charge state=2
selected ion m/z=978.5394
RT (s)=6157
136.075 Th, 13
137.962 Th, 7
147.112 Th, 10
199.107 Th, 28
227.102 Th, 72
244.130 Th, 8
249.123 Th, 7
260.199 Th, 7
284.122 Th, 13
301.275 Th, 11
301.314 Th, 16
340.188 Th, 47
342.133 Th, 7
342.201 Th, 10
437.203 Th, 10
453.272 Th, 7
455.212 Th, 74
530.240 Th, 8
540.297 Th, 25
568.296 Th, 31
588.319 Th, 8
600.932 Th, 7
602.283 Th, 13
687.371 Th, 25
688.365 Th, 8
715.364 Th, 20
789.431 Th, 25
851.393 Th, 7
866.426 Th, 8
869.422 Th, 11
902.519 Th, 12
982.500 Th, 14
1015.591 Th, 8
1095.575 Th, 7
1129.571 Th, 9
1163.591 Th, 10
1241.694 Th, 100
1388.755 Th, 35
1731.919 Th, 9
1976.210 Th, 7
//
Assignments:
ion	m/z
y1	147.112
y2	260.199
y7	789.431
y8	902.519
y9	1015.591
y11	1241.694
y12	1388.755
b2	227.102
b3	340.188
b4	455.212
b5	568.296
b6	715.364
b4-H2O	437.203
a2	199.107
a6	687.371
int LDL	342.201
int PELI	453.272
Likeliest peptide: PELDLFPELIGTEEIIK [fairly confident, 90%]
Modifications: none
Chemical formula: C91H146N18O29
Precursor error: +7.1 ppm
Explained intensity: 69%
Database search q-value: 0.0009
Protein's organism: Homo sapiens
Neutral mass: 1955.064 Da
Cleavage: one end was not made by the enzyme
Stretches of unproven order: P1-E2, P7-E8, G11-I15

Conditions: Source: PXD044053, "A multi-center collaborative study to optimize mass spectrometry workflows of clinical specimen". Derived from Homo sapiens. Digestion enzyme: trypsin. Fragmentation used: HCD.